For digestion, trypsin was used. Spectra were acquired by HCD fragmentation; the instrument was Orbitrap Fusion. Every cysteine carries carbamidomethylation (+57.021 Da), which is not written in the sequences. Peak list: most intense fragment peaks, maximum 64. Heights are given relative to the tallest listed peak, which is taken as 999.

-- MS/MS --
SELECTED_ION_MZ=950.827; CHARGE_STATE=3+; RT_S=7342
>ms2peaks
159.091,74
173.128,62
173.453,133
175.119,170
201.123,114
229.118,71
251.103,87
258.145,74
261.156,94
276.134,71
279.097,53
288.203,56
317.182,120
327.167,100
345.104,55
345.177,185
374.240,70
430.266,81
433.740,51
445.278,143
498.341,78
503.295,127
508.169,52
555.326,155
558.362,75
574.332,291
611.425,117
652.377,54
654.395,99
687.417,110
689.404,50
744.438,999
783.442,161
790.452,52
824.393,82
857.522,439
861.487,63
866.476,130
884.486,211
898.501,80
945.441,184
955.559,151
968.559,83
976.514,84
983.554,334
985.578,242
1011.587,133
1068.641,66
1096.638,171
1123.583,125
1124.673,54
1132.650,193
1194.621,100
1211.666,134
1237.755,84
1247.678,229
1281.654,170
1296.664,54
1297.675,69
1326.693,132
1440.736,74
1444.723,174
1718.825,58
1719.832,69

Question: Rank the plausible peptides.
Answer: LGRLDVETVLDDNYDFQIGIANTLR, 99%

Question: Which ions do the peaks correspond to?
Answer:
- 175.119: y1
- 288.203: y2
- 503.295: y4
- 574.332: y5
- 687.417: y6
- 744.438: y7
- 857.522: y8
- 985.578: y9
- 1132.650: y10
- 1247.678: y11
- 555.326: b5
- 654.395: b6
- 783.442: b7
- 884.486: b8
- 983.554: b9
- 1096.638: b10
- 1211.666: b11
- 1326.693: b12
- 1440.736: b13
- 1718.825: b15
- 968.559: y9-NH3
- 866.476: b8-H2O
- 433.740: b8-H2O^2
- 955.559: a9
- 1068.641: a10
- 173.128: int TV-CO
- 201.123: int TV
- 229.118: int LD
- 251.103: int YD-CO
- 276.134: int FQ
- 279.097: int YD
- 345.104: int DDN
- 508.169: int DDNY
- 1719.832: b15 M+1

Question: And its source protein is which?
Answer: Transketolase, pyridine binding domain protein (tkt2, D5RFZ1), residues 162 to 186.

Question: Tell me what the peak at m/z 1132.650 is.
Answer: At m/z 1132.650: y10, corresponding to the last 10 residues (FQIGIANTLR), charge 1+.

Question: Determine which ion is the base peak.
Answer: Peak at m/z 744.438, assigned y7: the last 7 residues (GIANTLR), charge 1+.

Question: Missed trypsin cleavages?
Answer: Yes; the enzyme missed 1, after R3.